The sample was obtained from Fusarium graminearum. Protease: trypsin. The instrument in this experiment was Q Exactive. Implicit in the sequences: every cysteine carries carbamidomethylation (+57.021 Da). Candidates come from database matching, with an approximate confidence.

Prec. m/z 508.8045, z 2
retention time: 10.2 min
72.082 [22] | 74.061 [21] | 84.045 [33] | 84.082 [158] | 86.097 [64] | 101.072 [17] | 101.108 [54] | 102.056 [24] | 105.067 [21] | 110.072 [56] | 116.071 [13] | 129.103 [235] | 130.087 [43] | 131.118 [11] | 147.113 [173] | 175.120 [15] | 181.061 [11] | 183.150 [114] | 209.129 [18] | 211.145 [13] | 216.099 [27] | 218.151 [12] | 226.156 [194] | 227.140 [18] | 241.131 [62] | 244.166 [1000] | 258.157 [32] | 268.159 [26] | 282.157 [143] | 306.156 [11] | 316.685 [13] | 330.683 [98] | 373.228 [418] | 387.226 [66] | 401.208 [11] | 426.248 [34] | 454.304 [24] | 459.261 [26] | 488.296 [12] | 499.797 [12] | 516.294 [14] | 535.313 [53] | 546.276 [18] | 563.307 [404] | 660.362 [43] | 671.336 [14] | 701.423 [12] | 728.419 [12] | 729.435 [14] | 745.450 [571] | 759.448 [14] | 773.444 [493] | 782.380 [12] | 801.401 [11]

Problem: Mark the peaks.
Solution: 244.17 [y2] | 745.45 [a7] | 773.44 [b7] | 563.31 [b5] | 129.10 [y1-18] | 226.16 [y2-18] | 147.11 [y1] | 84.08 [immonium K-17] | 282.16 [b5^2+] | 183.15 [internal PI-28] | 330.68 [b6^2+] | 387.23 [b7^2+] | 86.10 [immonium L/I] | 241.13 [b2-17] | 110.07 [immonium H] | 101.11 [immonium K] | 535.31 [a5] | 130.09 [y1-17] | 660.36 [b6] | 426.25 [b4] | 258.16 [b2] | 454.30 [y4] | 74.06 [a1] | 546.28 [b5-17] | 227.14 [y2-17] | 516.29 [internal PAHPI] | 759.45 [y7] | 211.15 [internal PI] | 499.80 [precursor-18^2+] | 306.16 [internal PAH]

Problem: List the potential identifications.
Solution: TRPAHPIPK
Assignment confidence: 0.99